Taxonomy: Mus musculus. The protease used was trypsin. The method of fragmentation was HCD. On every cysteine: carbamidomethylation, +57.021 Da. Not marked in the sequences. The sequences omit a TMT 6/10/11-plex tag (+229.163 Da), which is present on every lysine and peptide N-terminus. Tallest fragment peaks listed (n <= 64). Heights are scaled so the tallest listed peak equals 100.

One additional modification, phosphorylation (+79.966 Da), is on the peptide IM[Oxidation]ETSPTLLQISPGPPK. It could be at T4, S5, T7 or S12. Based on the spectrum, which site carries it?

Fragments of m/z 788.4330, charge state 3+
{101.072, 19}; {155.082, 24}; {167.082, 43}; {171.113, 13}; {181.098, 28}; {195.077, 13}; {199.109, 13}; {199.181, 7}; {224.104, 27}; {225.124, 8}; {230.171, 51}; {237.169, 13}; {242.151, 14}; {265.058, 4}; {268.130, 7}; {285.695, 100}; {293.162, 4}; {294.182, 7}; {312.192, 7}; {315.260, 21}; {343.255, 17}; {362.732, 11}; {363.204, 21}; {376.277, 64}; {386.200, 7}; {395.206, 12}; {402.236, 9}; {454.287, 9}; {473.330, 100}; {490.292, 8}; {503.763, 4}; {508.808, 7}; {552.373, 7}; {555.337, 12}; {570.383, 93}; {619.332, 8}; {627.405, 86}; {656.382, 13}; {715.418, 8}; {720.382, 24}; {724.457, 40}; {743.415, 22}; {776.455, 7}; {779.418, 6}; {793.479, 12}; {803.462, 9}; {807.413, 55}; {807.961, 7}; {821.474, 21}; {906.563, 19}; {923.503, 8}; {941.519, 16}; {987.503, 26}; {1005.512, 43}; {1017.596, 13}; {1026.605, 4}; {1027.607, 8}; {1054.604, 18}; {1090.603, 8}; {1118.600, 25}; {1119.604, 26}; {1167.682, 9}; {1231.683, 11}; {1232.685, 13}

Judged by b7 at 1005.512, b8 at 1118.600 and b9 at 1231.683, the fit is to S12 and not to T7. b5 at 807.413, b7 at 1005.512 and b8 at 1118.600 can be matched with the modification on S12, but not with it on S5. Checked against b5 at 807.413, b7 at 1005.512 and b8 at 1118.600: S12 fits, no fit for T4. S12 bears the modification, and the peptide is IM[Oxidation]ETSPTLLQIS[Phospho]PGPPK.

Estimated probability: 0.99
Ion assignments:
- 285.695: y3(2+)
- 473.330: y2
- 570.383: y3
- 627.405: y4
- 376.277: y1
- 807.413: b5
- 230.171: whole tag
- 1005.512: b7
- 724.457: y5
- 181.098: int(PT-18)
- 987.503: b7-18
- 1119.604: b8 iso1
- 1118.600: b8
- 720.382: b4
- 155.082: int(PG)
- 743.415: b5-64
- 315.260: a1
- 101.072: imm(Q)
- 906.563: y7-98
- 1054.604: b8-64
- 343.255: b1
- 941.519: b7-64
- 242.151: int(LQ)
- 1232.685: b9 iso1
- 237.169: y2(2+)
- 656.382: b4-64
- 171.113: int(PT-28)
- 199.109: int(PT)
- 555.337: b3-64
- 793.479: y6-98
- 362.732: y5(2+)
- 1231.683: b9
- 1167.682: b9-64
- 1090.603: a8
- 490.292: b2
- 619.332: b3
- 552.373: y3-18
- 312.192: int(PTL)
- 294.182: int(PTL-18)
- 779.418: a5
- 265.058: int(S[Phospho]P)